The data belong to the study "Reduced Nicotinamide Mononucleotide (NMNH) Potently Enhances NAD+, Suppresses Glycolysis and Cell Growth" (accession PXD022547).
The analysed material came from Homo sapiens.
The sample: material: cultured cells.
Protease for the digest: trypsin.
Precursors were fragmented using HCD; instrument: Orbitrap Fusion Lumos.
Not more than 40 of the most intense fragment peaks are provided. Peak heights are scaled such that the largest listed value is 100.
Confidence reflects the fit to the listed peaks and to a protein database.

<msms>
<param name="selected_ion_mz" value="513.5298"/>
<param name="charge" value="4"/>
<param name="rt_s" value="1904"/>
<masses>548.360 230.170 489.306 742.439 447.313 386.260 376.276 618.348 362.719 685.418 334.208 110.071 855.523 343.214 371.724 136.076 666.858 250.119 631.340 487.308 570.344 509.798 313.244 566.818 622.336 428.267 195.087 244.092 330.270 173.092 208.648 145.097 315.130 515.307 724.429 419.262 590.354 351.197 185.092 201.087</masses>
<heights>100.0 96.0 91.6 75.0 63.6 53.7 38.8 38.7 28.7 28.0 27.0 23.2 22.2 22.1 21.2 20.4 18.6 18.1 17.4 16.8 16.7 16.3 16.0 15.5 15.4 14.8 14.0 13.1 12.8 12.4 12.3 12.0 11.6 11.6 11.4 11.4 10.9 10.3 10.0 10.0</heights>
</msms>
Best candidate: MK[TMT6plex]ETAENYLGHTAK[TMT6plex]
ID confidence: almost certain
Monoisotopic mass: 2050.0923 Da | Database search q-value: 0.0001 | Protein: Stress-70 protein, mitochondrial (HSPA9, P38646) | Position in protein: 174-187 | Protein's organism: Homo sapiens | Residues the ladder does not order: M1-K2
Annotated peaks:
ion	m/z
H immonium	110.071
Y immonium	136.076
int(TA-CO)	145.097
int(TA)	173.092
int(GH)	195.087
int(AE)	201.087
cleaved tag	230.170
int(EN)	244.092
int(AEN)	315.130
y4-H2O(2+)	334.208
y4(2+)	343.214
b4-H2O(2+)	351.197
y5-H2O(2+)	362.719
y5(2+)	371.724
y1	376.276
y6-H2O(2+)	419.262
y6(2+)	428.267
y2	447.313
int(K[TMT6plex]E)	487.308
b2	489.306
y7(2+)	509.798
y3	548.360
y8(2+)	566.818
a3	590.354
b3	618.348
y9-H2O(2+)	622.336
y9(2+)	631.340
y10(2+)	666.858
y4	685.418
y5-H2O	724.429
y5	742.439
y6	855.523